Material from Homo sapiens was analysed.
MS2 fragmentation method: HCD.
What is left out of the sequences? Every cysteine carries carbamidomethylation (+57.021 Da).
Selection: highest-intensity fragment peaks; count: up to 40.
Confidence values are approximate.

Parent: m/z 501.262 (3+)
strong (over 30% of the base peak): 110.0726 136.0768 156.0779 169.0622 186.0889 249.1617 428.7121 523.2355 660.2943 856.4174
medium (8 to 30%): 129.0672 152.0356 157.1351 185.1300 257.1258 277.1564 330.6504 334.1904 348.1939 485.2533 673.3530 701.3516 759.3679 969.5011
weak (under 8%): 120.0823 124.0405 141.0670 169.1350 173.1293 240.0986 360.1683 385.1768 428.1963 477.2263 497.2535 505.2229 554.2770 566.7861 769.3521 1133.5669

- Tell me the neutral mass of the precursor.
  Neutral mass = 3 × (m/z − 1.00728) = 1500.764 Da.

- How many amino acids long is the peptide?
  Its length is 13 residues.

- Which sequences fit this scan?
  1. GQALYLPVHYGFH - 99%

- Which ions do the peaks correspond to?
  110.0726,imm(H)
120.0823,imm(F)
136.0768,imm(Y)
156.0779,y1
157.1351,int. AL-CO
169.0622,b2-NH3
185.1300,int. AL
186.0889,b2
240.0986,b3-NH3
249.1617,int. LY-CO
257.1258,b3
277.1564,int. LY
330.6504,y5++
334.1904,int. PVH
348.1939,int. ALY
360.1683,y3
428.7121,y7++
485.2533,y8++
497.2535,int. PVHY
505.2229,y4-H2O
523.2355,y4
554.2770,int. PVHYG
566.7861,y9++
660.2943,y5
759.3679,y6
856.4174,y7
969.5011,y8